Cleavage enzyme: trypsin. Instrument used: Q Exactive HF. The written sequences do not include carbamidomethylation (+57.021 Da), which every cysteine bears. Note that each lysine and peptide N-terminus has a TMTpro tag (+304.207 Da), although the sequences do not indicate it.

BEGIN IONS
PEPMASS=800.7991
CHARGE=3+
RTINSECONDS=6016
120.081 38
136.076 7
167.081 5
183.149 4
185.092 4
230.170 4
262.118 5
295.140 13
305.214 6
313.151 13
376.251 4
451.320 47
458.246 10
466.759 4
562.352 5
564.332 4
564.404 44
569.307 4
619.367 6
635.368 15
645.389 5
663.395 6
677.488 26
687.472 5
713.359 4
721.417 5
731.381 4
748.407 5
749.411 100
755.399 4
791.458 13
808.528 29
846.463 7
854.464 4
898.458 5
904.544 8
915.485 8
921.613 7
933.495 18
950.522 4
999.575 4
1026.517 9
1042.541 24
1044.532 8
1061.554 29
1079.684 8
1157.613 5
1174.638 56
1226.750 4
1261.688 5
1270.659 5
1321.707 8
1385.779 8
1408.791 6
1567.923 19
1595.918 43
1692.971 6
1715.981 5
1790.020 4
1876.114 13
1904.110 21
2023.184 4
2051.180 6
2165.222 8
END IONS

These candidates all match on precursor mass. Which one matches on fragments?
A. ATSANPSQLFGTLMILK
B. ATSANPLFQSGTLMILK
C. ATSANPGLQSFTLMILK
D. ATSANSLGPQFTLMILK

Answer A: ATSANPSQLFGTLMILK. The b and y ions that match come to 16 for A, 13 for B, 10 for C and 9 for D.

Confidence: very strong
Marked peaks: 451.320 is y1 +K, 564.404 is y2 +L, 677.488 is y3 +I, 808.528 is y4 +M, 921.613 is y5 +L, 1079.684 is y7 +GT, 1226.750 is y8 +F, 376.251 is b1 +A, 564.332 is b3 +TS, 635.368 is b4 +A, 749.411 is b5 +N, 846.463 is b6 +P, 933.495 is b7 +S, 1061.554 is b8 +Q, 1174.638 is b9 +L, 1321.707 is b10 +F, 915.485 is b7-H2O, 1044.532 is b8-NH3, 1157.613 is b9-NH3, 721.417 is a5, 167.081 is PS-H2O internal, 185.092 is PS internal, 295.140 is PSQ-H2O internal, 313.151 is PSQ internal, 120.081 is immonium F, 305.214 is whole tag